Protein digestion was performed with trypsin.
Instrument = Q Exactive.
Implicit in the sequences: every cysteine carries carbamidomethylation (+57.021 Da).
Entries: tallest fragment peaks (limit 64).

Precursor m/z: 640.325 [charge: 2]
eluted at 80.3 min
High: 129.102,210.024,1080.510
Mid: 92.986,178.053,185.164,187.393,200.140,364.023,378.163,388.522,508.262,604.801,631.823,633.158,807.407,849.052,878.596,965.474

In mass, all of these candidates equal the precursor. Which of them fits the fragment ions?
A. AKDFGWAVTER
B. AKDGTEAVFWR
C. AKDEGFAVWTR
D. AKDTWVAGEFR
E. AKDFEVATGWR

The peptide is AKDGTEAVFWR (B).

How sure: confident
Annotation:
200.140	b2+
508.262	y3+
604.801	y10++
807.407	y6+
965.474	y8+
1080.510	y9+